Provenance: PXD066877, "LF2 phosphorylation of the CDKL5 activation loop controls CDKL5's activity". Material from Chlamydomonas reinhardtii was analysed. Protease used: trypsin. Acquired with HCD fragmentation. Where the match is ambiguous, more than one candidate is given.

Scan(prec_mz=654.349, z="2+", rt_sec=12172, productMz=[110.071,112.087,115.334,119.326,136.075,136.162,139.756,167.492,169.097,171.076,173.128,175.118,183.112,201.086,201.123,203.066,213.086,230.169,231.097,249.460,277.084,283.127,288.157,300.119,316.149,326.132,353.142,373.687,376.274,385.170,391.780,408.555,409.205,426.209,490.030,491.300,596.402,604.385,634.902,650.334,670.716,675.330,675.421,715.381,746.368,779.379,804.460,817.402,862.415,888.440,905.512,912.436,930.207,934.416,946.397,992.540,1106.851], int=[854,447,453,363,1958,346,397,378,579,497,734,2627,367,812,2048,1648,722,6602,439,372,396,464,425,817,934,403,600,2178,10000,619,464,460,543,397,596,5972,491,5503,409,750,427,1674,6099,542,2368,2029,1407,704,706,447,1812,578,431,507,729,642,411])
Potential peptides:
- SDISTEALDK[TMT6plex] | very high, 99%
Modifications: a TMT 6/10/11-plex tag on K10
Molecular formula: C52[13C]4H95N12[15N]O22
Theoretical neutral mass: 1306.6819 Da
Share of listed intensity explained: 61%
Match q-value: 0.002
Protein: Kinesin-like protein FLA10 (FLA10, P46869)
Position in protein: 434-443
Organism: Chlamydomonas reinhardtii
Neutral mass: 1306.683 Da
Residues the ladder does not order: S1-D2
Interpreted peaks: 173.128 int(IS-CO) | 183.112 int(IS-H2O) | 201.086 int(EA) | 201.123 int(IS) | 203.066 b2 | 213.086 int(TE-H2O) | 230.169 whole tag | 231.097 int(TE) | 288.157 a3 | 316.149 b3 | 376.274 y1 | 385.170 b4-H2O | 491.300 y2 | 604.385 y3 | 675.421 y4 | 804.460 y5 | 905.512 y6 | 992.540 y7